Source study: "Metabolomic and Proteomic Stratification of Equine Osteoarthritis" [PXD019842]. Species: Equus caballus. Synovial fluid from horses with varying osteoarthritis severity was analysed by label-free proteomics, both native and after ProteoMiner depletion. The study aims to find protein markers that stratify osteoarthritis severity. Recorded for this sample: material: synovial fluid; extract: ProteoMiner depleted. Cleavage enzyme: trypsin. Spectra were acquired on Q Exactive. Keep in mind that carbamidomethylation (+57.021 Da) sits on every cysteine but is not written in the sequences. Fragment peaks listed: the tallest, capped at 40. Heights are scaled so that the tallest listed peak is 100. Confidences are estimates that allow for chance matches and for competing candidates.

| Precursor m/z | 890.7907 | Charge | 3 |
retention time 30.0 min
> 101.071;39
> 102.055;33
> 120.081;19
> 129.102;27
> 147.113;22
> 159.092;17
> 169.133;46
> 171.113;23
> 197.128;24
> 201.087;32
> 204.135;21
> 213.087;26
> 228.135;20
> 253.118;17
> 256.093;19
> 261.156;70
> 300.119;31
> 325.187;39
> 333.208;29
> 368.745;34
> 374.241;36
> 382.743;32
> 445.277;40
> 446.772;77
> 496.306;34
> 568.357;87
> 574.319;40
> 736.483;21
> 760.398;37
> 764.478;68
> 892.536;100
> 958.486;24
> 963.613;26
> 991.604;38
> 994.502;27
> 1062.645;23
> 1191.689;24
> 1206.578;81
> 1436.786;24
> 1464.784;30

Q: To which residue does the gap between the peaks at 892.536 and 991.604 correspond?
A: That is a gap of 99.068, so it matches valine (V) (residue mass 99.068).

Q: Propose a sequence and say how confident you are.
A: VLRAQPVQVAEGSEPDSFWEALGGK
ID confidence: very strong

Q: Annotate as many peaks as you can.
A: 147.113 [y1], 204.135 [y2], 261.156 [y3], 374.241 [y4], 445.277 [y5], 574.319 [y6], 760.398 [y7], 994.502 [y9], 1206.578 [y11], 568.357 [b5], 333.208 [b6++], 764.478 [b7], 382.743 [b7++], 892.536 [b8], 446.772 [b8++], 991.604 [b9], 496.306 [b9++], 1062.645 [b10], 1191.689 [b11], 1464.784 [b14], 129.102 [y1-H2O], 736.483 [a7], 963.613 [a9], 1436.786 [a14], 169.133 [PV-CO internal], 171.113 [VA internal], 197.128 [PV internal], 201.087 [AE internal], 213.087 [PD internal], 228.135 [VQ internal], 300.119 [PDS internal], 325.187 [QPV internal], 101.071 [immonium Q], 102.055 [immonium E], 120.081 [immonium F], 159.092 [immonium W]

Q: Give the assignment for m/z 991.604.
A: m/z 991.604 is due to b9, that is, the first 9 residues (VLRAQPVQV), charge 1+.

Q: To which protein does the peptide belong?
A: Gelsolin (GSN, Q28372), residues 573 to 597 (not unique: other genes encoding it, 1).

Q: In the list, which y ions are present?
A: y1, y2, y3, y4, y5, y6, y7, y9 and y11.